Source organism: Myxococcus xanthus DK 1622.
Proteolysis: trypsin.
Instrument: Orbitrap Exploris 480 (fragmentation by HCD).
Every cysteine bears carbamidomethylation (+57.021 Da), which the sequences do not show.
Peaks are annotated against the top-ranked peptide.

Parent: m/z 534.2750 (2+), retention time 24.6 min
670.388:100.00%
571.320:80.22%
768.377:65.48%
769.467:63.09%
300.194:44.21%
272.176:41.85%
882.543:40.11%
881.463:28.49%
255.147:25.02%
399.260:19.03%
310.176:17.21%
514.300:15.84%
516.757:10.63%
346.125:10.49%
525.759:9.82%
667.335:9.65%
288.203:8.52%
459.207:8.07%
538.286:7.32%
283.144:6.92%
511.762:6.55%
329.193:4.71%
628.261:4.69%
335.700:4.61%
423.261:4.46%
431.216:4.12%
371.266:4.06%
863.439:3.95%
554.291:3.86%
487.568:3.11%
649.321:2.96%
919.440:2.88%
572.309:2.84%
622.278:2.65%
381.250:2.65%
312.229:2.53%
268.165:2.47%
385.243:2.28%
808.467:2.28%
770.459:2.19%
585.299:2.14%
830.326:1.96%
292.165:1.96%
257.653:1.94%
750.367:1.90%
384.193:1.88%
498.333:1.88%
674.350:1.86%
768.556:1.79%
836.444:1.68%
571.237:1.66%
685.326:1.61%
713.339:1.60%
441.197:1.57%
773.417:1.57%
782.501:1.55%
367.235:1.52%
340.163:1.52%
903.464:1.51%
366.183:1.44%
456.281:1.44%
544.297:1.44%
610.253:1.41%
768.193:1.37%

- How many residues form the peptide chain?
  The peptide is 8 residues long.

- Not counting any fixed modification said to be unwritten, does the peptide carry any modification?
  Negative.

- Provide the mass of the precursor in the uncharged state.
  Subtract 1.00728 from the m/z and multiply the result by 2: 1066.535 Da.

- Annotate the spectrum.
  310.18: y(2) +YK; 423.26: y(3) +I; 538.29: y(4) +D; 667.34: y(5) +E; 768.38: y(6) +T; 881.46: y(7) +L; 292.17: y(2)-H2O; 649.32: y(5)-H2O; 750.37: y(6)-H2O; 272.18: a(2); 525.76: precursor-NH3++; 346.13: int TED; 459.21: int LTED

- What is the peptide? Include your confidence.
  {"WLTEDIYK": 0.99}
Further peaks fit a co-eluting peptide: SVIVVGPELR (2+), giving 288.20: y(2); 300.19: b(3); 399.26: b(4); 498.33: b(5); 514.30: y(4); 571.32: y(5); 670.39: y(6); 882.54: y(8)